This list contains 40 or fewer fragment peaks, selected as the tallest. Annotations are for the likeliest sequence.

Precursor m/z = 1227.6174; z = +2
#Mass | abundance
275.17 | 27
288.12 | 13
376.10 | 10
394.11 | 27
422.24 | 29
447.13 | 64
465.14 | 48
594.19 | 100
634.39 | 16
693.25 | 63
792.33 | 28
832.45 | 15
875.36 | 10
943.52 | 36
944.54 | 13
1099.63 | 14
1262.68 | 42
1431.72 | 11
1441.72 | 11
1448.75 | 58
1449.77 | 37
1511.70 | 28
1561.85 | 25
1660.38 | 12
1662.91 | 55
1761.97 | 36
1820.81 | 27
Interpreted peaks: y3 (275.17) | y4 (422.24) | y6 (634.39) | y9 (943.52) | y10 (1099.63) | y11 (1262.68) | y12 (1448.75) | y13 (1561.85) | y14 (1662.91) | y15 (1761.97) | b3 (394.11) | b4 (465.14) | b5 (594.19) | b6 (693.25) | b7 (792.33) | b12 (1511.70) | b15 (1820.81) | y12-NH3 (1431.72) | b3-H2O (376.10) | b4-H2O (447.13) | b8-H2O (875.36) | int. SAE (288.12)
Likeliest peptide: C(+39.99)YSAEVVTLWYRPPDVLFGAK, more likely than not, 70%; or anything else, less likely, 30%
Precursor neutral mass: 2453.220 Da

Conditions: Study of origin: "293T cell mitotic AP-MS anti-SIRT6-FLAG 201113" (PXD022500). Biological source: Homo sapiens. Experimental condition: strain: HEK293T; material: cells; treatment: paclitaxel (mitotic arrest); time: mitosis; medium: DMEM with 10% fetal bovine serum; extract: anti-FLAG immunoprecipitation, in-gel digest. Digestion of the proteins employed trypsin. Peptides were fragmented with HCD and the spectra were recorded on Q Exactive HF.